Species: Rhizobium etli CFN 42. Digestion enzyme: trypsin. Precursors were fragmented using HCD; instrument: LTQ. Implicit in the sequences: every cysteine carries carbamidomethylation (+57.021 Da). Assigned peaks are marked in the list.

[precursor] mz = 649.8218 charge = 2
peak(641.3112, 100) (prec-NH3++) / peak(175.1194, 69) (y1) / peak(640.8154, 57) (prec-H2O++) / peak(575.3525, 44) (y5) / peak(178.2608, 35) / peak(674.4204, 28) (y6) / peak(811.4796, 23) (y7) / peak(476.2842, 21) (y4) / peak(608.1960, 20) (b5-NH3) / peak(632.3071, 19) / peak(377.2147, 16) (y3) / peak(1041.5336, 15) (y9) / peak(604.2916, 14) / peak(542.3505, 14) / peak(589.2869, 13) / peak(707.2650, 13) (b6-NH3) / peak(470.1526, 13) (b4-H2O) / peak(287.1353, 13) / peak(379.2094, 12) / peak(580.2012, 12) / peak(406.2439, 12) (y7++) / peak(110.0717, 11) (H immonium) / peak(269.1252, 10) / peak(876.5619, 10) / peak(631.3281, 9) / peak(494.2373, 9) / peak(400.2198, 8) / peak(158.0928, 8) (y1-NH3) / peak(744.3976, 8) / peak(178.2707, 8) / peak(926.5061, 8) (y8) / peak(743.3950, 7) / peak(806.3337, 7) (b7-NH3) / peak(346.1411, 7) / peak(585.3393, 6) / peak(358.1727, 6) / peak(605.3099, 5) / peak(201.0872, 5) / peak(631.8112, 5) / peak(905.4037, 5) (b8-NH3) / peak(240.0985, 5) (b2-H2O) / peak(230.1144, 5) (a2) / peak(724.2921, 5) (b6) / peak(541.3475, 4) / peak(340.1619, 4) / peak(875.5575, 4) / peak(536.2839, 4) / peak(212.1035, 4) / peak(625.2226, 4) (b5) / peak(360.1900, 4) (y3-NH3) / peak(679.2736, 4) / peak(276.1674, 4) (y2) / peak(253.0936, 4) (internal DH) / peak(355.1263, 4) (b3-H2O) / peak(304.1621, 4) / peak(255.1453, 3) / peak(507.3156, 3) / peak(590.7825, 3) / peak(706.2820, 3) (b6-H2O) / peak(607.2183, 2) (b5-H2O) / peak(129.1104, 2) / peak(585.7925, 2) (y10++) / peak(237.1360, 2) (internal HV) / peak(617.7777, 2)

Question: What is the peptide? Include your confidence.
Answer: QEDDHVVVTTR [99%]

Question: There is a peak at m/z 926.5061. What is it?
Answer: The peak at m/z 926.5061 is assigned to y8, which represents the last 8 residues (DHVVVTTR), charge 1+.

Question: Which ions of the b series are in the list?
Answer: b5 and b6.